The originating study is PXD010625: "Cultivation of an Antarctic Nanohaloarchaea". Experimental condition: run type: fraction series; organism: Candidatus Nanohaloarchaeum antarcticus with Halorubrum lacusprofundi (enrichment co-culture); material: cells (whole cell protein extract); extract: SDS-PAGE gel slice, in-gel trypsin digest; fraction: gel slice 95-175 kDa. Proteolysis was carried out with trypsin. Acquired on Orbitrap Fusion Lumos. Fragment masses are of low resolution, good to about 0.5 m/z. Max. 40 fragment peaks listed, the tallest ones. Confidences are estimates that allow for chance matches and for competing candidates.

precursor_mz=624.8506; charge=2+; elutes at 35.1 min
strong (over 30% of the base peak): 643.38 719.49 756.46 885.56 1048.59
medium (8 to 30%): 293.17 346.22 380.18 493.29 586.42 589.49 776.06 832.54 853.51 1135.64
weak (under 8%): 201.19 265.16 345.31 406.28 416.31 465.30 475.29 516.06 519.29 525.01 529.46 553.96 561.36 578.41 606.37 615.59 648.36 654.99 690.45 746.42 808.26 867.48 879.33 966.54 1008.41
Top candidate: LSYELGGLAGIR
Match probability: 99%
Mods: none
Bonds covered: 9 of 11
Measured neutral mass: 1247.687 Da
Order taken from the database: G10-R12
Ion assignments: b2 = 201.19; y3 = 345.31; b3-H2O = 346.22; y4 = 416.31; a4 = 465.30; b4-H2O = 475.29; b4 = 493.29; y10^2 = 525.01; y5 = 529.46; a5 = 578.41; y6 = 586.42; b5 = 606.37; y7 = 643.38; y8 = 756.46; y9-H2O = 867.48; y9 = 885.56; y10 = 1048.59; y11 = 1135.64